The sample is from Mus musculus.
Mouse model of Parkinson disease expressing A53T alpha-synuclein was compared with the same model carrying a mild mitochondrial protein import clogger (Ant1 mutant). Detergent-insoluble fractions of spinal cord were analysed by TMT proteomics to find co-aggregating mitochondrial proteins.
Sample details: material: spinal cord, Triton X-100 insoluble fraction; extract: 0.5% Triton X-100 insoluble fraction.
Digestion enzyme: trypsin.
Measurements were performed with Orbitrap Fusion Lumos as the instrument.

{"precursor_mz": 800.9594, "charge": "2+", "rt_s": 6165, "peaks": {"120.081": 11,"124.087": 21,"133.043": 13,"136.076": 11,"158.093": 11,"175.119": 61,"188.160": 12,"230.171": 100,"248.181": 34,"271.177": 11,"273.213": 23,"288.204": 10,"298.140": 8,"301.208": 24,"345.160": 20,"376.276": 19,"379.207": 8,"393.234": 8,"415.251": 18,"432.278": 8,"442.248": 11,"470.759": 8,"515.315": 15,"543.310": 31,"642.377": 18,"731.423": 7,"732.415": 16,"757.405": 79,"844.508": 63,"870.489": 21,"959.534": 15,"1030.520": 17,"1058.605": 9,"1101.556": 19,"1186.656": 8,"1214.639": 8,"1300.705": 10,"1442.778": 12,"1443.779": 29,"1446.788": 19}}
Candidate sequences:
1. (+229.16)-ANQVDIC(+57.02)ALVLR (confident, 99%)
Molecular formula: C66[13C]4H122N19[15N]O20S
Calculated monoisotopic mass: 1599.8970 Da
Backbone bonds with an ion: 11 of 11
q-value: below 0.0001
Organism: Mus musculus
Fragment ions:
  133.043 immonium C(cam)
  158.093 y1-NH3
  175.119 y1
  230.171 cleaved tag
  271.177 y2-NH3
  273.213 a1
  288.204 y2
  301.208 b1
  345.160 int IC(+57.02)A
  415.251 b2
  515.315 a3
  543.310 b3
  642.377 b4
  731.423 y6
  757.405 b5
  844.508 y7
  870.489 b6
  959.534 y8
  1030.520 b7
  1058.605 y9
  1101.556 b8
  1186.656 y10
  1214.639 b9
  1300.705 y11